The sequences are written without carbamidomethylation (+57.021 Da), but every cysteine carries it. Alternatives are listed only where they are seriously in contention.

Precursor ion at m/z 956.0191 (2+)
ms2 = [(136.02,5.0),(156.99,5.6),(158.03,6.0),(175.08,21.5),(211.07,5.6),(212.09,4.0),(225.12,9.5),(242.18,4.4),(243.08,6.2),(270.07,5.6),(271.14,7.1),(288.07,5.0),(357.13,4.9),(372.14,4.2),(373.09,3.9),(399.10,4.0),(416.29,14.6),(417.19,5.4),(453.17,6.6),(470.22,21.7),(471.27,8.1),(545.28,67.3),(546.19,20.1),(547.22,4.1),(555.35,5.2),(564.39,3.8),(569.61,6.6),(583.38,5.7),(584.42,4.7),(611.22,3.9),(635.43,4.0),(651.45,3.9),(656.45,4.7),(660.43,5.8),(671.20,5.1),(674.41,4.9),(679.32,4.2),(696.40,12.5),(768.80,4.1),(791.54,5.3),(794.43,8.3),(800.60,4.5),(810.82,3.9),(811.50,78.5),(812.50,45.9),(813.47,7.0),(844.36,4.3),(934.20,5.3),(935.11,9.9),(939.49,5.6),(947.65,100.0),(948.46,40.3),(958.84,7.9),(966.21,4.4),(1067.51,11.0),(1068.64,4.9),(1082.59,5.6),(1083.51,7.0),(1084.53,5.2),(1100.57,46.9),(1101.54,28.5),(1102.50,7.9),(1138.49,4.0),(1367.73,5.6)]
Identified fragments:
ion	m/z
y1-H2O	156.99
y1-NH3	158.03
y1	175.08
a2	242.18
y2-NH3	271.14
y2	288.07
y3	416.29
y3 isotope	417.19
b4-NH3	453.17
b4	470.22
b4 isotope	471.27
y4	545.28
y4 isotope	546.19
a5	555.35
b5	583.38
y5	660.43
b6-NH3	679.32
b6	696.40
b7-NH3	794.43
b7	811.50
b7 isotope	812.50
y7	844.36
b8	939.49
b9	1067.51
b9 isotope	1068.64
y9-H2O	1082.59
y9-NH3	1083.51
y9-NH3 isotope	1084.53
y9	1100.57
y9 isotope	1101.54
b10	1138.49
Candidate: RIAELLDQQAIDEQLR
Conf.: 99%
Also possible: nothing close
Share of listed intensity explained: 61%; Bond coverage: 12 of 15; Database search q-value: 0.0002; Source protein: DNA damage-inducible protein 1 (DDI1, P40087); Position in protein: 173-188; Neutral mass: 1910.024 Da

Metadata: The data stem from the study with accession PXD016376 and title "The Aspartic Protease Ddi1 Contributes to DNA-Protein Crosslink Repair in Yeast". Organism(s): Saccharomyces cerevisiae. The study asks whether the conserved aspartic protease Ddi1 helps repair DNA-protein crosslinks in budding yeast. Chromatin from yeast lacking WSS1 and DDI1, complemented with either wild-type DDI1 or the protease-dead ddi1-D220A and treated with hydroxyurea, was compared by SILAC proteomics. Chromatin pellets in 8 M urea, reduced/alkylated, Benzonase plus LysC then trypsin digestion, C18 desalting; 50 cm C18 nano-LC (nLC1000) on Orbitrap Fusion, HCD/EThcD fragmentation, ion-trap MS/MS, SILAC quantification. Conditions of this sample: material: chromatin fraction. Protein cleavage by trypsin. Recorded with HCD fragmentation (instrument: Orbitrap Fusion). Fragments were measured at unit resolution, so match them within 0.5 m/z.